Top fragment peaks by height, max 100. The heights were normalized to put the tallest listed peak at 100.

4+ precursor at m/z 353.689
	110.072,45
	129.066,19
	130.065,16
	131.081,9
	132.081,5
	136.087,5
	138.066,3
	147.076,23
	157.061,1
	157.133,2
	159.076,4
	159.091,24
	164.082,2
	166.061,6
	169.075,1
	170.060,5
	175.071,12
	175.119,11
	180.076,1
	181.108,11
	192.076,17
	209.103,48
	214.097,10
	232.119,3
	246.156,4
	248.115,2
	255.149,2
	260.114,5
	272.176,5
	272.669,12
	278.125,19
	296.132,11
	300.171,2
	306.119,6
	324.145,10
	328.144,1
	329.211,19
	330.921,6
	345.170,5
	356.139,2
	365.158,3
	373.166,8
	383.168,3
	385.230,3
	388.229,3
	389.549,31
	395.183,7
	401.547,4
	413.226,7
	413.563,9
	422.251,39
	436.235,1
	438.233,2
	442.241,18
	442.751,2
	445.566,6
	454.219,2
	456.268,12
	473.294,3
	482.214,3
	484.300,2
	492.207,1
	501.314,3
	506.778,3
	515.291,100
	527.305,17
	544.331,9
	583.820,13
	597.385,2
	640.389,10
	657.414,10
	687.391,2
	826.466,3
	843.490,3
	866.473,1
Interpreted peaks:
y1 175.12
y2 246.16
y4 473.29
y5 544.33
y5²⁺ 272.67
y6 657.41
y6²⁺ 329.21
y7 843.49
y7²⁺ 422.25
y8²⁺ 515.29
y9²⁺ 583.82
y9³⁺ 389.55
y10³⁺ 413.23
y11³⁺ 442.24
b2 175.07
b4 383.17
y3-NH3 385.23
y4-NH3 456.27
y5-NH3 527.31
y6-NH3 640.39
y7-NH3 826.47
y8-NH3²⁺ 506.78
b2-H2O 157.06
b4-H2O 365.16
a2 147.08
internal-SA-CO 131.08
internal-SA 159.08
internal-AH-CO 181.11
internal-AH 209.10
internal-WL-CO 272.18
internal-WL 300.17
internal-HW 324.15
internal-WW-CO 345.17
internal-WW 373.17
internal-AHW 395.18
internal-SAHW 482.21
imm H 110.07
imm W 159.09
y10³⁺ 13C 413.56
ID: SSAHWWLAARAR [very strong]
Theoretical neutral mass: 1410.7269 Da; Backbone bonds with an ion: 10 of 11; Protein: NCK-interacting protein with SH3 domain (NCKIPSD, Q9NZQ3); Protein positions: 30-41; Precursor neutral mass: 1410.727 Da

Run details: Sample from Homo sapiens. Protease used: trypsin. Fragmentation: HCD.